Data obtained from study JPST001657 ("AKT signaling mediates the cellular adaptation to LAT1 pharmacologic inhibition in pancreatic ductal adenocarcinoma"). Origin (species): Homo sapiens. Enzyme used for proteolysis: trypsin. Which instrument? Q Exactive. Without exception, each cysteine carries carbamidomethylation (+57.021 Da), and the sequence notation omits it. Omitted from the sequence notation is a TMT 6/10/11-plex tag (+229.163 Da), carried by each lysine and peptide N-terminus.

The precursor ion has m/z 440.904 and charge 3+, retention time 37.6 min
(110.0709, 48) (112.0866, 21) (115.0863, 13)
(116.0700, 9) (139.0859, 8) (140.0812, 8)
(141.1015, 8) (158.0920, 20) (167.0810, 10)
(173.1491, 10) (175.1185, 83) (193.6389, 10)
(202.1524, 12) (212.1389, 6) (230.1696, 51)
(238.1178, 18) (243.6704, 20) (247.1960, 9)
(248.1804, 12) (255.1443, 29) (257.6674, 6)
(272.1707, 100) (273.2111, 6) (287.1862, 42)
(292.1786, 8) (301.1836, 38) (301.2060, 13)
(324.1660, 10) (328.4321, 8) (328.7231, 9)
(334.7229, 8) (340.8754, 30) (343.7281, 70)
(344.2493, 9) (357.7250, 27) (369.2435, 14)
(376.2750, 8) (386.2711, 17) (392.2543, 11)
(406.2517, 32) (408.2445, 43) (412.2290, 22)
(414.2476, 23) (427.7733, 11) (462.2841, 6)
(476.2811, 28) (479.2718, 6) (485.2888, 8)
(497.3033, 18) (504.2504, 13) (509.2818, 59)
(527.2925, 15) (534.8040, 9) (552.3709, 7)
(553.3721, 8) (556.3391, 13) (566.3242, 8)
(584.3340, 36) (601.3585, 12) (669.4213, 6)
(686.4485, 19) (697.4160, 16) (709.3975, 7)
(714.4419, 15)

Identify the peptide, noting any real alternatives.
RQSLPAS[Phospho]PR (99%)

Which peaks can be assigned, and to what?
272.17 y2 | 175.12 y1 | 509.28 y5-H3PO4 | 230.17 tag ion | 408.24 precursor-H3PO4³⁺ | 301.18 b3²⁺ | 584.33 b3-NH3 | 406.25 b5²⁺ | 255.14 y2-NH3 | 476.28 b7-H3PO4²⁺ | 357.73 b4²⁺ | 412.23 y4-H3PO4 | 112.09 R-NH3 immonium | 158.09 y1-NH3 | 686.45 a4 | 497.30 b2-NH3 | 386.27 b1 | 697.42 b4-NH3 | 714.44 b4 | 601.36 b3 | 193.64 b1²⁺ | 292.18 b3-H2O²⁺ | 709.40 y7-H3PO4 | 257.67 b2²⁺